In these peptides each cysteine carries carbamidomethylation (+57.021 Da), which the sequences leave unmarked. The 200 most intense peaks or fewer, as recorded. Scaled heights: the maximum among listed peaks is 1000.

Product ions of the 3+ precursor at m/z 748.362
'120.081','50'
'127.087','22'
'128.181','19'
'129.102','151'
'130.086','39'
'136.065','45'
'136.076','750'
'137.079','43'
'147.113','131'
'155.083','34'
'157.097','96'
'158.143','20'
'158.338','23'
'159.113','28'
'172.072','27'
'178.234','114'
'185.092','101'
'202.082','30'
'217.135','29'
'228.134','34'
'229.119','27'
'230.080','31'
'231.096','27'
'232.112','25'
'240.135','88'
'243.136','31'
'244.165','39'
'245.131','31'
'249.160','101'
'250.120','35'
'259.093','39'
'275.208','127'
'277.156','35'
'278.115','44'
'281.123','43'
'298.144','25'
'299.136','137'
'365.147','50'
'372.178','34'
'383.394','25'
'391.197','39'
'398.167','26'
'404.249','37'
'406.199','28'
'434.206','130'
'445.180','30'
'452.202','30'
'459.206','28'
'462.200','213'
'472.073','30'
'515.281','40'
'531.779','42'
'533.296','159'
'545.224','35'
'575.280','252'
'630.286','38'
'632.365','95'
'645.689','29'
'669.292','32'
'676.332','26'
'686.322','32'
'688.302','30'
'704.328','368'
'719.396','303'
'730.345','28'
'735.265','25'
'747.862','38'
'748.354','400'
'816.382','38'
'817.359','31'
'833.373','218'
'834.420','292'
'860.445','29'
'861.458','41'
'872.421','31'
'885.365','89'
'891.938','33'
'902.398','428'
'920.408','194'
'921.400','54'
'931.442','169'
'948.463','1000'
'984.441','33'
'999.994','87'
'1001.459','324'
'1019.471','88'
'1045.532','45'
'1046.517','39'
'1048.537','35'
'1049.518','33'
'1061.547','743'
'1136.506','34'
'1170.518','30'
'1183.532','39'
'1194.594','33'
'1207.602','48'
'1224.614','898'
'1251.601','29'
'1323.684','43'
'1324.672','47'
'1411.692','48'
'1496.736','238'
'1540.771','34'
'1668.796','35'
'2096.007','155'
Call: PSNYLEESVYLNDSVEEKK
P(correct): 99%
Molecular formula: C98H151N23O37
Matched intensity: 75%
Precursor neutral mass: 2242.064 Da
Labelled peaks: y8 = 948.46, y10 = 1224.61, immonium Y = 136.08, y9 = 1061.55, b8-H2O = 902.40, b6 = 704.33, b9-H2O = 1001.46, y6 = 719.40, y7 = 834.42, b5 = 575.28, b7 = 833.37, b4 = 462.20, b8 = 920.41, y8-NH3 = 931.44, y4 = 533.30, y1-H2O = 129.10, b3 = 299.14, y1 = 147.11, a4 = 434.21, y2 = 275.21, YL-CO internal = 249.16, b2 = 185.09, a2 = 157.10, y5 = 632.37, b9 = 1019.47, SNY internal = 365.15, y10-NH3 = 1207.60, NY internal = 278.12, immonium Y iso1 = 137.08, b3-H2O = 281.12, y11 = 1323.68, y4-H2O = 515.28, EE internal = 259.09, NYL internal = 391.20, y1-NH3 = 130.09, y3 = 404.25, y14 = 1668.80, YL internal = 277.16, NY-CO internal = 250.12, LEE internal = 372.18, LN internal = 228.13, b6-H2O = 686.32, LE internal = 243.14, SN internal = 202.08, b4-NH3 = 445.18, YLE internal = 406.20, EE-CO internal = 231.10, VE internal = 229.12, a6 = 676.33

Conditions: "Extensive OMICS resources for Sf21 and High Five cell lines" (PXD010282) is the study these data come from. Organisms in this study: Spodoptera frugiperda and Trichoplusia ni. Sample conditions: strain: High Five; material: cells; extract: tryptic peptides, high pH reversed-phase prefractionated; method: MaxQuant Andromeda peak list, HCD FTMS. For digestion, trypsin was used. Note that fragments of known charge are reported as if singly charged.